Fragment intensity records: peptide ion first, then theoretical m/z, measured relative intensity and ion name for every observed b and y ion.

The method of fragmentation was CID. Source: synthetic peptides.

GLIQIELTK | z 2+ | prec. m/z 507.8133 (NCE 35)
#1 m/z: 868.51, RelativeIntensity: 80, annotation: b(8)
#2 m/z: 844.51, RelativeIntensity: 260, annotation: y(7)
#3 m/z: 767.47, RelativeIntensity: 100, annotation: b(7)
#4 m/z: 731.43, RelativeIntensity: 579, annotation: y(6)
#5 m/z: 654.38, RelativeIntensity: 120, annotation: b(6)
#6 m/z: 603.37, RelativeIntensity: 380, annotation: y(5)
#7 m/z: 525.34, RelativeIntensity: 180, annotation: b(5)
#8 m/z: 490.29, RelativeIntensity: 889, annotation: y(4)
#9 m/z: 479.30, RelativeIntensity: 30, annotation: y(8)²⁺
#10 m/z: 422.76, RelativeIntensity: 999, annotation: y(7)²⁺
#11 m/z: 412.26, RelativeIntensity: 150, annotation: b(4)
#12 m/z: 366.22, RelativeIntensity: 20, annotation: y(6)²⁺
#13 m/z: 361.24, RelativeIntensity: 180, annotation: y(3)
#14 m/z: 284.20, RelativeIntensity: 220, annotation: b(3)
#15 m/z: 248.16, RelativeIntensity: 90, annotation: y(2)
#16 m/z: 171.11, RelativeIntensity: 60, annotation: b(2)

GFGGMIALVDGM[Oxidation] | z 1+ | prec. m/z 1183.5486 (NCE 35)
#1 m/z: 1126.53, RelativeIntensity: 30, annotation: y(11)
#2 m/z: 1018.50, RelativeIntensity: 380, annotation: b(11)
#3 m/z: 979.46, RelativeIntensity: 200, annotation: y(10)
#4 m/z: 961.48, RelativeIntensity: 539, annotation: b(10)
#5 m/z: 922.44, RelativeIntensity: 30, annotation: y(9)
#6 m/z: 865.42, RelativeIntensity: 40, annotation: y(8)
#7 m/z: 846.45, RelativeIntensity: 999, annotation: b(9)
#8 m/z: 747.39, RelativeIntensity: 569, annotation: b(8)
#9 m/z: 734.38, RelativeIntensity: 120, annotation: y(7)
#10 m/z: 634.30, RelativeIntensity: 210, annotation: b(7)
#11 m/z: 621.29, RelativeIntensity: 220, annotation: y(6)
#12 m/z: 563.26, RelativeIntensity: 50, annotation: b(6)
#13 m/z: 550.25, RelativeIntensity: 210, annotation: y(5)
#14 m/z: 450.18, RelativeIntensity: 10, annotation: b(5)
#15 m/z: 437.17, RelativeIntensity: 30, annotation: y(4)

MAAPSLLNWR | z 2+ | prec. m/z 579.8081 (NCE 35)
#1 m/z: 1027.57, RelativeIntensity: 50, annotation: y(9)
#2 m/z: 984.50, RelativeIntensity: 20, annotation: b(9)
#3 m/z: 956.53, RelativeIntensity: 190, annotation: y(8)
#4 m/z: 885.49, RelativeIntensity: 939, annotation: y(7)
#5 m/z: 798.42, RelativeIntensity: 30, annotation: b(8)
#6 m/z: 788.44, RelativeIntensity: 50, annotation: y(6)
#7 m/z: 701.41, RelativeIntensity: 40, annotation: y(5)
#8 m/z: 684.37, RelativeIntensity: 70, annotation: b(7)
#9 m/z: 588.33, RelativeIntensity: 140, annotation: y(4)
#10 m/z: 571.29, RelativeIntensity: 150, annotation: b(6)
#11 m/z: 514.29, RelativeIntensity: 20, annotation: y(9)²⁺
#12 m/z: 478.77, RelativeIntensity: 769, annotation: y(8)²⁺
#13 m/z: 475.24, RelativeIntensity: 110, annotation: y(3)
#14 m/z: 458.21, RelativeIntensity: 10, annotation: b(5)
#15 m/z: 443.25, RelativeIntensity: 999, annotation: y(7)²⁺
#16 m/z: 371.17, RelativeIntensity: 10, annotation: b(4)
#17 m/z: 361.20, RelativeIntensity: 40, annotation: y(2)
#18 m/z: 274.12, RelativeIntensity: 310, annotation: b(3)
#19 m/z: 203.08, RelativeIntensity: 90, annotation: b(2)
#20 m/z: 175.12, RelativeIntensity: 40, annotation: y(1)

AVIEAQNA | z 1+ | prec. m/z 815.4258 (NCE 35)
#1 m/z: 744.39, RelativeIntensity: 30, annotation: y(7)
#2 m/z: 726.38, RelativeIntensity: 999, annotation: b(7)
#3 m/z: 645.32, RelativeIntensity: 430, annotation: y(6)
#4 m/z: 612.34, RelativeIntensity: 999, annotation: b(6)
#5 m/z: 532.24, RelativeIntensity: 210, annotation: y(5)
#6 m/z: 484.28, RelativeIntensity: 470, annotation: b(5)
#7 m/z: 413.24, RelativeIntensity: 200, annotation: b(4)
#8 m/z: 403.19, RelativeIntensity: 160, annotation: y(4)
#9 m/z: 332.16, RelativeIntensity: 180, annotation: y(3)
#10 m/z: 284.20, RelativeIntensity: 30, annotation: b(3)

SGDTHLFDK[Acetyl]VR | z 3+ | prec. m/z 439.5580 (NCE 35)
#1 m/z: 819.47, RelativeIntensity: 20, annotation: y(6)
#2 m/z: 758.35, RelativeIntensity: 10, annotation: b(7)
#3 m/z: 706.39, RelativeIntensity: 80, annotation: y(5)
#4 m/z: 615.32, RelativeIntensity: 370, annotation: y(10)²⁺
#5 m/z: 611.28, RelativeIntensity: 20, annotation: b(6)
#6 m/z: 586.81, RelativeIntensity: 999, annotation: y(9)²⁺
#7 m/z: 559.32, RelativeIntensity: 150, annotation: y(4)
#8 m/z: 529.29, RelativeIntensity: 200, annotation: y(8)²⁺
#9 m/z: 522.24, RelativeIntensity: 30, annotation: b(9)²⁺
#10 m/z: 498.19, RelativeIntensity: 40, annotation: b(5)
#11 m/z: 478.77, RelativeIntensity: 60, annotation: y(7)²⁺
#12 m/z: 444.29, RelativeIntensity: 50, annotation: y(3)
#13 m/z: 410.24, RelativeIntensity: 60, annotation: y(6)²⁺
#14 m/z: 379.68, RelativeIntensity: 50, annotation: b(7)²⁺
#15 m/z: 353.70, RelativeIntensity: 50, annotation: y(5)²⁺
#16 m/z: 306.14, RelativeIntensity: 20, annotation: b(6)²⁺
#17 m/z: 280.16, RelativeIntensity: 20, annotation: y(4)²⁺
#18 m/z: 274.19, RelativeIntensity: 50, annotation: y(2)
#19 m/z: 260.09, RelativeIntensity: 60, annotation: b(3)
#20 m/z: 222.65, RelativeIntensity: 10, annotation: y(3)²⁺
#21 m/z: 175.12, RelativeIntensity: 10, annotation: y(1)
#22 m/z: 145.06, RelativeIntensity: 70, annotation: b(2)

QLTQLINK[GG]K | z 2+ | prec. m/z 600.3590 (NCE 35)
#1 m/z: 1071.65, RelativeIntensity: 20, annotation: y(8)
#2 m/z: 1053.61, RelativeIntensity: 80, annotation: b(8)
#3 m/z: 958.57, RelativeIntensity: 330, annotation: y(7)
#4 m/z: 857.52, RelativeIntensity: 170, annotation: y(6)
#5 m/z: 811.47, RelativeIntensity: 40, annotation: b(7)
#6 m/z: 729.46, RelativeIntensity: 380, annotation: y(5)
#7 m/z: 697.42, RelativeIntensity: 100, annotation: b(6)
#8 m/z: 616.38, RelativeIntensity: 739, annotation: y(4)
#9 m/z: 584.34, RelativeIntensity: 110, annotation: b(5)
#10 m/z: 536.33, RelativeIntensity: 70, annotation: y(8)²⁺
#11 m/z: 527.31, RelativeIntensity: 30, annotation: b(8)²⁺
#12 m/z: 503.29, RelativeIntensity: 999, annotation: y(3)
#13 m/z: 479.79, RelativeIntensity: 210, annotation: y(7)²⁺
#14 m/z: 471.26, RelativeIntensity: 90, annotation: b(4)
#15 m/z: 429.26, RelativeIntensity: 90, annotation: y(6)²⁺
#16 m/z: 389.25, RelativeIntensity: 170, annotation: y(2)
#17 m/z: 343.20, RelativeIntensity: 90, annotation: b(3)
#18 m/z: 308.69, RelativeIntensity: 30, annotation: y(4)²⁺
#19 m/z: 242.15, RelativeIntensity: 90, annotation: b(2)

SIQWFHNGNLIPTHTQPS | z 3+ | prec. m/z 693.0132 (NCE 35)
#1 m/z: 938.96, RelativeIntensity: 624, annotation: y(16)²⁺
#2 m/z: 937.97, RelativeIntensity: 999, annotation: b(16)²⁺
#3 m/z: 767.37, RelativeIntensity: 874, annotation: y(7)
#4 m/z: 655.84, RelativeIntensity: 749, annotation: b(11)²⁺
#5 m/z: 599.29, RelativeIntensity: 375, annotation: b(10)²⁺

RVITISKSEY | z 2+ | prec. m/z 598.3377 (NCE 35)
#1 m/z: 1039.57, RelativeIntensity: 20, annotation: y(9)
#2 m/z: 1014.59, RelativeIntensity: 10, annotation: b(9)
#3 m/z: 940.50, RelativeIntensity: 10, annotation: y(8)
#4 m/z: 885.55, RelativeIntensity: 140, annotation: b(8)
#5 m/z: 827.41, RelativeIntensity: 50, annotation: y(7)
#6 m/z: 798.52, RelativeIntensity: 999, annotation: b(7)
#7 m/z: 726.37, RelativeIntensity: 20, annotation: y(6)
#8 m/z: 670.42, RelativeIntensity: 440, annotation: b(6)
#9 m/z: 613.28, RelativeIntensity: 150, annotation: y(5)
#10 m/z: 583.39, RelativeIntensity: 739, annotation: b(5)
#11 m/z: 526.25, RelativeIntensity: 90, annotation: y(4)
#12 m/z: 507.80, RelativeIntensity: 669, annotation: b(9)²⁺
#13 m/z: 470.31, RelativeIntensity: 120, annotation: b(4)
#14 m/z: 443.28, RelativeIntensity: 210, annotation: b(8)²⁺
#15 m/z: 414.21, RelativeIntensity: 90, annotation: y(7)²⁺
#16 m/z: 399.76, RelativeIntensity: 30, annotation: b(7)²⁺
#17 m/z: 398.16, RelativeIntensity: 70, annotation: y(3)
#18 m/z: 369.26, RelativeIntensity: 150, annotation: b(3)
#19 m/z: 311.12, RelativeIntensity: 20, annotation: y(2)
#20 m/z: 256.18, RelativeIntensity: 20, annotation: b(2)
#21 m/z: 182.08, RelativeIntensity: 30, annotation: y(1)

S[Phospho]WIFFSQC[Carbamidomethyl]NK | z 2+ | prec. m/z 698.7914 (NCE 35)
#1 m/z: 1250.47, RelativeIntensity: 30, annotation: b(9)
#2 m/z: 1136.43, RelativeIntensity: 20, annotation: b(8)
#3 m/z: 1043.50, RelativeIntensity: 150, annotation: y(8)
#4 m/z: 976.40, RelativeIntensity: 10, annotation: b(7)
#5 m/z: 930.41, RelativeIntensity: 999, annotation: y(7)
#6 m/z: 848.34, RelativeIntensity: 20, annotation: b(6)
#7 m/z: 783.35, RelativeIntensity: 490, annotation: y(6)
#8 m/z: 761.31, RelativeIntensity: 120, annotation: b(5)
#9 m/z: 636.28, RelativeIntensity: 629, annotation: y(5)
#10 m/z: 615.29, RelativeIntensity: 60, annotation: y(9)²⁺
#11 m/z: 614.24, RelativeIntensity: 330, annotation: b(4)
#12 m/z: 549.24, RelativeIntensity: 140, annotation: y(4)
#13 m/z: 522.25, RelativeIntensity: 60, annotation: y(8)²⁺
#14 m/z: 467.17, RelativeIntensity: 739, annotation: b(3)
#15 m/z: 465.71, RelativeIntensity: 40, annotation: y(7)²⁺
#16 m/z: 421.19, RelativeIntensity: 120, annotation: y(3)
#17 m/z: 354.08, RelativeIntensity: 100, annotation: b(2)
#18 m/z: 261.16, RelativeIntensity: 30, annotation: y(2)

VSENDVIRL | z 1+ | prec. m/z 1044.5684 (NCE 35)
#1 m/z: 945.50, RelativeIntensity: 70, annotation: y(8)
#2 m/z: 913.47, RelativeIntensity: 809, annotation: b(8)
#3 m/z: 858.47, RelativeIntensity: 100, annotation: y(7)
#4 m/z: 757.37, RelativeIntensity: 50, annotation: b(7)
#5 m/z: 729.43, RelativeIntensity: 989, annotation: y(6)
#6 m/z: 644.29, RelativeIntensity: 70, annotation: b(6)
#7 m/z: 615.38, RelativeIntensity: 90, annotation: y(5)
#8 m/z: 545.22, RelativeIntensity: 100, annotation: b(5)
#9 m/z: 500.36, RelativeIntensity: 999, annotation: y(4)
#10 m/z: 430.19, RelativeIntensity: 20, annotation: b(4)
#11 m/z: 401.29, RelativeIntensity: 90, annotation: y(3)

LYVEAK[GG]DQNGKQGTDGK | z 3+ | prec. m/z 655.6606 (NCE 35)
#1 m/z: 933.47, RelativeIntensity: 20, annotation: b(7)
#2 m/z: 926.45, RelativeIntensity: 50, annotation: y(16)²⁺
#3 m/z: 881.42, RelativeIntensity: 130, annotation: b(15)²⁺
#4 m/z: 844.91, RelativeIntensity: 999, annotation: y(15)²⁺
#5 m/z: 818.44, RelativeIntensity: 20, annotation: b(6)
#6 m/z: 795.38, RelativeIntensity: 430, annotation: y(14)²⁺
#7 m/z: 744.88, RelativeIntensity: 10, annotation: b(12)²⁺
#8 m/z: 730.86, RelativeIntensity: 150, annotation: y(13)²⁺
#9 m/z: 695.34, RelativeIntensity: 110, annotation: y(12)²⁺
#10 m/z: 616.80, RelativeIntensity: 10, annotation: b(10)²⁺
#11 m/z: 605.29, RelativeIntensity: 10, annotation: y(6)
#12 m/z: 588.29, RelativeIntensity: 10, annotation: b(9)²⁺
#13 m/z: 576.30, RelativeIntensity: 10, annotation: b(5)
#14 m/z: 574.27, RelativeIntensity: 60, annotation: y(11)²⁺
#15 m/z: 516.76, RelativeIntensity: 30, annotation: y(10)²⁺
#16 m/z: 505.27, RelativeIntensity: 20, annotation: b(4)
#17 m/z: 477.23, RelativeIntensity: 20, annotation: y(5)
#18 m/z: 376.22, RelativeIntensity: 30, annotation: b(3)
#19 m/z: 277.15, RelativeIntensity: 110, annotation: b(2)
#20 m/z: 204.13, RelativeIntensity: 20, annotation: y(2)